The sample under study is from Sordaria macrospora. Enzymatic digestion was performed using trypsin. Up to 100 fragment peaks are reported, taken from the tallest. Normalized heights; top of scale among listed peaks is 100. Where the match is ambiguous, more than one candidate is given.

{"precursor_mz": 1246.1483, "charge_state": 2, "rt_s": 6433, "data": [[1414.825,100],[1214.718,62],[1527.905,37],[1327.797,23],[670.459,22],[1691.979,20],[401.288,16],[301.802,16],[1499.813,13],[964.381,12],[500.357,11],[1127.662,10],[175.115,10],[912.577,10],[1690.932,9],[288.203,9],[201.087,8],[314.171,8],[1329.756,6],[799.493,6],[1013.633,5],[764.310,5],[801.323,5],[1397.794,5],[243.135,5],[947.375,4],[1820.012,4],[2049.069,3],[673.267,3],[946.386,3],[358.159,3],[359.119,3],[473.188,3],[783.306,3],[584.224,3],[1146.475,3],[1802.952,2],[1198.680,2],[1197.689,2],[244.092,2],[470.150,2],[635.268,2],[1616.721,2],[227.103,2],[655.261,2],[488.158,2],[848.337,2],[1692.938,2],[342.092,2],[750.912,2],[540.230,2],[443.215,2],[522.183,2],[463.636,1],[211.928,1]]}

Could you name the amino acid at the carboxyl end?
R, that is, arginine.

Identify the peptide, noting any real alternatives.
AELEDDQYISLSNTLEGLVILR (very strong, 99%)

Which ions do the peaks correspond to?
201.087  b2
243.135  EL internal
244.092  DQ internal
288.203  y2
314.171  b3
358.159  LED internal
359.119  DDQ internal
401.288  y3
443.215  b4
473.188  LEDD internal
488.158  EDDQ internal
500.357  y4
522.183  DDQY internal
540.230  b5-H2O
655.261  b6-H2O
670.459  y6
673.267  b6
783.306  b7-H2O
799.493  y7
801.323  b7
912.577  y8
946.386  b8-H2O
947.375  b8-NH3
964.381  b8
1013.633  y9
1127.662  y10
1146.475  b10-H2O
1197.689  y11-NH3
1214.718  y11
1327.797  y12
1397.794  y13-NH3
1414.825  y13
1527.905  y14
2049.069  y18

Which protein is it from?
26S proteasome regulatory subunit RPN1 (SMACR_04798, A0A8S9A7L0), residues 872 to 893.

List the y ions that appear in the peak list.
y2, y3, y4, y6, y7, y8, y9, y10, y11, y12, y13, y14 and y18.

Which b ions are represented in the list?
b2, b3, b4, b6, b7 and b8.